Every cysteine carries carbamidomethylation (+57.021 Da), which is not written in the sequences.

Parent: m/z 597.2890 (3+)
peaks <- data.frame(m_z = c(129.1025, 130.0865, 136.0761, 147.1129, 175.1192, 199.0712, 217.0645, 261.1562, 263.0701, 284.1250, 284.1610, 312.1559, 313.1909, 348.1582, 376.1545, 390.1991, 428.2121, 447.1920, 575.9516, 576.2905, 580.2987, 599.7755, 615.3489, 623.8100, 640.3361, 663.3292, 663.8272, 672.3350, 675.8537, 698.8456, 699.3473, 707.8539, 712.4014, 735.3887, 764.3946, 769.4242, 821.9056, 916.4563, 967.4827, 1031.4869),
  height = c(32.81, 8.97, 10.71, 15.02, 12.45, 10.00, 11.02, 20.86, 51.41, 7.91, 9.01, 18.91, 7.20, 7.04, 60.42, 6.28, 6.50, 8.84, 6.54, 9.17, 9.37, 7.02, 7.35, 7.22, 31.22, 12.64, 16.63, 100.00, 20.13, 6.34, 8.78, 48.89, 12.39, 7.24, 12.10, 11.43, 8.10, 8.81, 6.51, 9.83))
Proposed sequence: M[Oxidation]DLAPSKDM[Oxidation]GPPKENK (prob. 99%)
Modified residues: oxidation on M1 and oxidation on M9
Formula: C74H124N20O27S2
Precursor error: +3.7 ppm
Matched intensity: 89%
Cleavages seen: 14 of 15
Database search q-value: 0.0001
Taxon: Homo sapiens
Precursor neutral mass: 1788.845 Da
Stretches of unproven order: P12-K13
Explained peaks: 129.10 (y(1)-H2O), 130.09 (y(1)-NH3), 147.11 (y(1)), 199.07 (b(2)-CH4SO), 261.16 (y(2)), 263.07 (b(2)), 312.16 (b(3)-CH4SO), 348.16 (a(3)), 376.15 (b(3)), 390.20 (y(3)), 428.21 (PSKD internal), 447.19 (b(4)), 575.95 (parent-CH4SO^3), 576.29 (parent-CH4SO^3 M+1), 580.30 (y(10)^2), 615.35 (y(5)), 623.81 (y(11)^2), 640.34 (y(12)-CH4SO^2), 663.33 (y(12)-H2O^2), 663.83 (y(12)-NH3^2), 672.34 (y(12)^2), 675.85 (y(13)-CH4SO^2), 698.85 (y(13)-H2O^2), 699.35 (y(13)-NH3^2), 707.85 (y(13)^2), 712.40 (y(6)), 764.39 (y(14)^2), 769.42 (y(7)), 821.91 (y(15)^2), 916.46 (y(8)), 967.48 (y(9)-CH4SO), 1031.49 (y(9))

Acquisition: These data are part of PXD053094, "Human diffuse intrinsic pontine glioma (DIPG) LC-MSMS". The sample under study is from Homo sapiens. The peptides result from digestion with trypsin. MS instrument: Q Exactive HF | fragmentation: HCD.